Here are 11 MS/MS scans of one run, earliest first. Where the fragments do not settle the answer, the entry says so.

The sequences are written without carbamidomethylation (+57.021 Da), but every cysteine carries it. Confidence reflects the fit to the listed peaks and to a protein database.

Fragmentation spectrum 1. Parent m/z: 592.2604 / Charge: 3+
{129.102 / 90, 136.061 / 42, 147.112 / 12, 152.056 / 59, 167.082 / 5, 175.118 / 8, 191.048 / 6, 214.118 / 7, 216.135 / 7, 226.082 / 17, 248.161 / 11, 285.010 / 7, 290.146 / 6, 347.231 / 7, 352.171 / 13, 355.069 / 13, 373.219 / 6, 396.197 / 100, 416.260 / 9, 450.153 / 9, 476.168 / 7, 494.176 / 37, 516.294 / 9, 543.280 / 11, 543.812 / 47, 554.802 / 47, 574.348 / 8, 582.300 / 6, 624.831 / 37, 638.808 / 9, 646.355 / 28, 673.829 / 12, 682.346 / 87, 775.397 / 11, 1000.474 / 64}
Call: no peptide assigned

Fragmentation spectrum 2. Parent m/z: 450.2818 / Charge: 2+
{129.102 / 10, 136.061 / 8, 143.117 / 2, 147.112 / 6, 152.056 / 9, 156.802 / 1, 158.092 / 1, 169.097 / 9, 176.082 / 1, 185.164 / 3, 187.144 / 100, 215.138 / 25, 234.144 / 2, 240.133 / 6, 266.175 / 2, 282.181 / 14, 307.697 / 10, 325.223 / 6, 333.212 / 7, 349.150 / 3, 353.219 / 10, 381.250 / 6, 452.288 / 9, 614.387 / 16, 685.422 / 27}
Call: TIAPALVSK
Conf.: probable
Assignments:
m/z 129.10: y1-H2O
m/z 147.11: y1
m/z 169.10: int(AP)
m/z 187.14: a2
m/z 215.14: b2
m/z 234.14: y2
m/z 240.13: int(APA)
m/z 282.18: int(IAP)
m/z 307.70: y6(2+)
m/z 333.21: y3
m/z 353.22: int(IAPA)
m/z 381.25: int(PALV)
m/z 614.39: y6
m/z 685.42: y7

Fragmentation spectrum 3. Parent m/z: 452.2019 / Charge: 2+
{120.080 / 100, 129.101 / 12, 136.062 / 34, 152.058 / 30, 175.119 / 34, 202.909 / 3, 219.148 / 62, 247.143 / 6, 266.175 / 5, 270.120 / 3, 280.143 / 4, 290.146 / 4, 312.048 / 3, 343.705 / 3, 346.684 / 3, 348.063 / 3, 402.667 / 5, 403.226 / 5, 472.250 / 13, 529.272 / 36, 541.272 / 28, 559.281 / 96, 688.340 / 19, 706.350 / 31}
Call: VFSS[Phospho]IDR
Conf.: probable
Assignments:
m/z 120.08: immonium F
m/z 175.12: y1
m/z 219.15: a2
m/z 247.14: b2
m/z 280.14: y5-H3PO4(2+)
m/z 290.15: y2
m/z 402.67: y6(2+)
m/z 403.23: y3
m/z 472.25: y4-H3PO4
m/z 559.28: y5-H3PO4
m/z 706.35: y6-H3PO4

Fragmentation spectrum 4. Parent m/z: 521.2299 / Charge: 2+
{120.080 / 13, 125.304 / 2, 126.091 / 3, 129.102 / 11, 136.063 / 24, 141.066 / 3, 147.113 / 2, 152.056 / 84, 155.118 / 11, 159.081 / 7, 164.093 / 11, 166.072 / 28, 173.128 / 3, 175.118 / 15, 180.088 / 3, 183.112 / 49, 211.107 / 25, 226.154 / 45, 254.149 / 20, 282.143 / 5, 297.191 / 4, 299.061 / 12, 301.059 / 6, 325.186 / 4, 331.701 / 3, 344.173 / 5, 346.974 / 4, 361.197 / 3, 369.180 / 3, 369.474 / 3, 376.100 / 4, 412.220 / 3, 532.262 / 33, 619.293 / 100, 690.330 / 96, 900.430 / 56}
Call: AS[Phospho]LASGNWR
Conf.: confident
Assignments:
m/z 141.07: b2-H3PO4
m/z 175.12: y1
m/z 254.15: b3-H3PO4
m/z 325.19: b4-H3PO4
m/z 344.17: y2-NH3
m/z 361.20: y2
m/z 412.22: b5-H3PO4
m/z 532.26: y4
m/z 619.29: y5
m/z 690.33: y6

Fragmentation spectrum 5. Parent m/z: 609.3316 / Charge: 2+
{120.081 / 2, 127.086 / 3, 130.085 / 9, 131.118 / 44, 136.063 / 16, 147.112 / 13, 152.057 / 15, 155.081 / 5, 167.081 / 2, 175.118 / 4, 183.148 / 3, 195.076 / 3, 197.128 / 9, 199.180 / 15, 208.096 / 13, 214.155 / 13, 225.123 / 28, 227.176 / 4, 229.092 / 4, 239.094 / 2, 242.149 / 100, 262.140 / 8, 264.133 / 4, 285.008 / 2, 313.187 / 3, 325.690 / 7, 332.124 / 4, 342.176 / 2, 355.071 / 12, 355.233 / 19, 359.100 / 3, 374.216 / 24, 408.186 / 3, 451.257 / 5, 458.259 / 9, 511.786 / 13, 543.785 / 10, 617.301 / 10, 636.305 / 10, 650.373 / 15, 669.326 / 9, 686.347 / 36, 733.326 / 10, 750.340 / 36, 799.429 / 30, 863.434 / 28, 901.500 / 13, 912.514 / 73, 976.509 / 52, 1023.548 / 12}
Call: IQLINNM[Oxidation]LDK
Conf.: confident
Assignments:
m/z 130.09: y1-NH3
m/z 147.11: y1
m/z 199.18: int(LI-CO)
m/z 214.16: a2
m/z 225.12: b2-NH3
m/z 227.18: int(LI)
m/z 229.09: int(NN)
m/z 242.15: b2
m/z 262.14: y2
m/z 342.18: int(INN)
m/z 355.23: b3
m/z 458.26: y4-CH4SO
m/z 543.79: y9-H2O(2+)
m/z 636.31: y5
m/z 686.35: y6-CH4SO
m/z 733.33: y6-NH3
m/z 750.34: y6
m/z 799.43: y7-CH4SO
m/z 863.43: y7
m/z 912.51: y8-CH4SO
m/z 976.51: y8

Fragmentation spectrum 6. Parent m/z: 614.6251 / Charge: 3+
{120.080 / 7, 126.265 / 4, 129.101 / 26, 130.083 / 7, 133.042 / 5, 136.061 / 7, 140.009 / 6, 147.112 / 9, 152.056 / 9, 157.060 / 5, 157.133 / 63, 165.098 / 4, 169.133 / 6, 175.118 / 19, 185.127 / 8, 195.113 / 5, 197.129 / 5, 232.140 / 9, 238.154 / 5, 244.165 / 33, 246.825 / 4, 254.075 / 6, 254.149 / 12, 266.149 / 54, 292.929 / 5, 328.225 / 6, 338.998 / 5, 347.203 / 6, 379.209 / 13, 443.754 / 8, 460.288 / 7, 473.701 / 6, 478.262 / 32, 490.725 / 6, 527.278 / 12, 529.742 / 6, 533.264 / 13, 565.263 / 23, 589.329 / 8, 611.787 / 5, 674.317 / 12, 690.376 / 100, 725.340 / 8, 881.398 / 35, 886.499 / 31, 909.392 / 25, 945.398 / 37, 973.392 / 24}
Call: not identified

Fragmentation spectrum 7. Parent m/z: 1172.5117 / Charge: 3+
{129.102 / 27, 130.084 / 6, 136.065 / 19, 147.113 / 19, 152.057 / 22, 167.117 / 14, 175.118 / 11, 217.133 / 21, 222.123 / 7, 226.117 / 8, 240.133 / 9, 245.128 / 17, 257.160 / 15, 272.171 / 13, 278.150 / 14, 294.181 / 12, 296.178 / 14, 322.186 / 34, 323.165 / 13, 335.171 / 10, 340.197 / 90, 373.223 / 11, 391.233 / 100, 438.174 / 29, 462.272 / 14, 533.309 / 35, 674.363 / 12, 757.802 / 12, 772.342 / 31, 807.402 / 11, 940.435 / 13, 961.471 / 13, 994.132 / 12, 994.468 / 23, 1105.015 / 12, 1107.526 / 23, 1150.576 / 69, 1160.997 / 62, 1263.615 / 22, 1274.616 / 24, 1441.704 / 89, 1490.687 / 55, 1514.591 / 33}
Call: no reliable match

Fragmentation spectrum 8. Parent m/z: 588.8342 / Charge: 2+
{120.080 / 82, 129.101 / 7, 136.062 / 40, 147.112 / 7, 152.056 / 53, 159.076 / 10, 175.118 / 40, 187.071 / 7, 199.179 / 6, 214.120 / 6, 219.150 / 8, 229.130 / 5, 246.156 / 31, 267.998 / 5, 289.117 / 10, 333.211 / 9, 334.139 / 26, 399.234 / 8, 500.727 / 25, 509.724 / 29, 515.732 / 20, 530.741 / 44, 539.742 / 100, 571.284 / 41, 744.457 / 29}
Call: DAFVAIVQSVK
Conf.: likely
Assignments:
m/z 120.08: immonium F
m/z 129.10: y1-H2O
m/z 147.11: y1
m/z 159.08: a2
m/z 187.07: b2
m/z 333.21: y3
m/z 334.14: b3
m/z 744.46: y7

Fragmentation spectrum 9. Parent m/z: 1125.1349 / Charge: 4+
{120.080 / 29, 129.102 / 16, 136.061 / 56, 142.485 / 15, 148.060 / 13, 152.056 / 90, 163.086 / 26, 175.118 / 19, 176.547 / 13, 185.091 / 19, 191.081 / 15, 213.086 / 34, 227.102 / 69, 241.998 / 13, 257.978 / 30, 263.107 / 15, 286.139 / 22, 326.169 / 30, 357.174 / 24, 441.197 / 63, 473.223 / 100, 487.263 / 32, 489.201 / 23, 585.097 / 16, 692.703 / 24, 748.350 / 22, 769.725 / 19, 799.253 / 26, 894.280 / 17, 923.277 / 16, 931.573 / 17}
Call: not identified

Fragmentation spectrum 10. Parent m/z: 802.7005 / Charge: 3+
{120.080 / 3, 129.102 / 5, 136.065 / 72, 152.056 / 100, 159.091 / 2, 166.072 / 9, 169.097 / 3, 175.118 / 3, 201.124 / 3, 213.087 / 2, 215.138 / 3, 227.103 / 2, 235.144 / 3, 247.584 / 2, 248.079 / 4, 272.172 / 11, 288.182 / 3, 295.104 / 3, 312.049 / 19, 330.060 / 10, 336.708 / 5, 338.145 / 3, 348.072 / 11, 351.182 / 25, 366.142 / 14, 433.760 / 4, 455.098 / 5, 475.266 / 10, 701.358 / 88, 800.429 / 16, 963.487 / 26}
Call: no reliable match

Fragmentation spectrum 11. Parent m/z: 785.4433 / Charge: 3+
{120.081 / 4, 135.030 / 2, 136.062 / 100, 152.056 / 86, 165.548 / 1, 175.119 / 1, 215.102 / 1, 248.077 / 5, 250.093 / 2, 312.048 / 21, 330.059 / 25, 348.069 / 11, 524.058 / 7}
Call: [Acetyl]-MPAARGFPGLELSFPLLARLR
Conf.: possible
Assignments:
m/z 120.08: immonium F
m/z 175.12: y1

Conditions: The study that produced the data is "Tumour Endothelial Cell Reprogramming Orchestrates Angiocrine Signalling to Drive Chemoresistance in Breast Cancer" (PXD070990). organism=Mus musculus. Sample details: strain: MMTV-PyMT tumour-derived cancer cells; material: cultured tumour epithelial cells; time: 2 days; extract: phosphopeptides (TiO2 enrichment). Protease for the digest: trypsin. Mass spectrometer: Q Exactive.